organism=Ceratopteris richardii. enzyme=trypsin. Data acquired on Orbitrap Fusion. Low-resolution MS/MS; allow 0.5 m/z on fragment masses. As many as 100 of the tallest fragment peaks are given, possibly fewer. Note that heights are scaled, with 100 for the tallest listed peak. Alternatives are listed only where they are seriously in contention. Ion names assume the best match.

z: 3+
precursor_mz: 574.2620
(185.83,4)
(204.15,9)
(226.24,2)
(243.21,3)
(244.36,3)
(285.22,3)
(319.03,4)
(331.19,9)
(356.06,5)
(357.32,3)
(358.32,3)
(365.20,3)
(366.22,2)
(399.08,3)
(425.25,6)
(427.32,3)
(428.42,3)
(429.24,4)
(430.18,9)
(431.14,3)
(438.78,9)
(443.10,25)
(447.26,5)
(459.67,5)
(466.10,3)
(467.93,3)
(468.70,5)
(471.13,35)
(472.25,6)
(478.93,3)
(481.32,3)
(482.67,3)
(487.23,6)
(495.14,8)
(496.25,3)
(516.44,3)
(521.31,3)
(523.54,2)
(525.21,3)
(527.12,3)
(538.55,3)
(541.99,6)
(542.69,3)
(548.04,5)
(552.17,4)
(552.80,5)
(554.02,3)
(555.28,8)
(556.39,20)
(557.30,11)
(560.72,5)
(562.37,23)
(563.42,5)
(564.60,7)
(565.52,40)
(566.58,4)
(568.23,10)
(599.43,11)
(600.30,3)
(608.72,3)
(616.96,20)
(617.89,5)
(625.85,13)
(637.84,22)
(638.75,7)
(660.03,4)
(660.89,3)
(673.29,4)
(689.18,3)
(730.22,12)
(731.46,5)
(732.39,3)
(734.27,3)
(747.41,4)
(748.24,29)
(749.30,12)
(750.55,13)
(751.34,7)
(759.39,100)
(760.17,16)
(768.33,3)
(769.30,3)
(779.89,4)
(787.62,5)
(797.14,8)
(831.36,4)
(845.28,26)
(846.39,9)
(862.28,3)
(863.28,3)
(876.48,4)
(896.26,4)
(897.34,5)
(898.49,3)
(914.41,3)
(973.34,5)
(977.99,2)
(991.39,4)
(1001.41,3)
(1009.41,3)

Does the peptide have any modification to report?
The answer is no.

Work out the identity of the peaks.
204.15 = y2 +GK, 319.03 = y3 +D, 748.24 = y6 +WDQ, 438.78 = y7^2 +K, 991.39 = y8 +D, 331.19 = y8^3, 625.85 = y10^2 +QM, 356.06 = b3 +RQA, 471.13 = b4 +D, 730.22 = b6 +QM, 845.28 = b7 +D, 637.84 = b10^2 +KWD, 759.39 = b12^2 +QD, 568.23 = p-H2O^3, 472.25 = b4 isotope, 749.30 = y6 isotope, 846.39 = b7 isotope

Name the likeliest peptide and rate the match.
RQADQMDKWDQDGK [0.99]

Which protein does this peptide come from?
Uncharacterized protein (KP509_26G010800, A0A8T2RKP7), residues 223 to 236.

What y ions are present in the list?
y2, y3, y6, y7, y8 and y10.

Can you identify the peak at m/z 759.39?
The identity of the m/z 759.39 peak is b12^2: the first 12 residues (RQADQMDKWDQD), charge 2+.